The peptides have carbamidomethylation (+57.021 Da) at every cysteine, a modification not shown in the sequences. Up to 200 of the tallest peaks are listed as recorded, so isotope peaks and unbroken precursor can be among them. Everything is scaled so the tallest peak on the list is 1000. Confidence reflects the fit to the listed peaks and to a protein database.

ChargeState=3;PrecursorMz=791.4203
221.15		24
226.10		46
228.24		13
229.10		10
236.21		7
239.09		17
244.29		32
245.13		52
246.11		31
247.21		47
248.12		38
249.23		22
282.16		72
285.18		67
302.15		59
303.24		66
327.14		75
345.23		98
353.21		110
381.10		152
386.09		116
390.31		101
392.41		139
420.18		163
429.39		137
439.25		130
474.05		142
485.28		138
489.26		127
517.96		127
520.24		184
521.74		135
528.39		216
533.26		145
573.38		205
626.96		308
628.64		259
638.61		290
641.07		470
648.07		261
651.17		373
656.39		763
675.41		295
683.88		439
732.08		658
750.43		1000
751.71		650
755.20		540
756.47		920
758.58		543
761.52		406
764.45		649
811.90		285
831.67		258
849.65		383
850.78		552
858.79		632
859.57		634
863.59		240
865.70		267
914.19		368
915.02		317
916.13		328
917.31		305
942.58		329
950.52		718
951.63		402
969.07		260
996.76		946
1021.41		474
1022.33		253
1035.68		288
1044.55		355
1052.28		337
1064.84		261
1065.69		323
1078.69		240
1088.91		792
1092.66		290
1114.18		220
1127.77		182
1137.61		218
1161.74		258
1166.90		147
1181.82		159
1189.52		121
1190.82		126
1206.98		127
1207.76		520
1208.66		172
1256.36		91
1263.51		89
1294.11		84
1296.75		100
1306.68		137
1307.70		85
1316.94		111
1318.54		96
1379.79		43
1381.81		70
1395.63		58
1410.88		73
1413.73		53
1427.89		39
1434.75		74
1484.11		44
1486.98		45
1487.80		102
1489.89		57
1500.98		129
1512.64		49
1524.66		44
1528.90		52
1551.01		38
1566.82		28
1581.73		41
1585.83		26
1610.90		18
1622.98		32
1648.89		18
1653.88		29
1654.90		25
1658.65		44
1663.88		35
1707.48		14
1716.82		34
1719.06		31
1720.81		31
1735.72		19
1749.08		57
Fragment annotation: 226.10 -> y2-H2O, 244.29 -> y2, 302.15 -> y5++, 327.14 -> y3-H2O, 345.23 -> y3, 528.39 -> b5, 573.38 -> y16+++, 641.07 -> b12++, 656.39 -> b6, 750.43 -> y6, 755.20 -> b15++, 758.58 -> y21+++, 811.90 -> b16++, 858.79 -> y16++, 863.59 -> y7, 950.52 -> y8, 951.63 -> y8 isotope, 996.76 -> y18++, 1021.41 -> y9, 1022.33 -> y9 isotope, 1088.91 -> y20++, 1092.66 -> y10, 1306.68 -> y12, 1307.70 -> y12 isotope, 1434.75 -> y13, 1622.98 -> b16, 1716.82 -> y16
Proposed peptides:
1. VPALFQPANKVDAASLFEETPK (almost certain, 99%)
Mods: none
Precursor mass error: -1.4 ppm
Bonds covered: 15 of 21
Observed mass: 2371.239 Da

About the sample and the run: Species of origin: Arabidopsis thaliana. Cleavage enzyme: trypsin. Instrument used: LTQ Orbitrap Velos. Fragment m/z values are accurate only to about 0.5.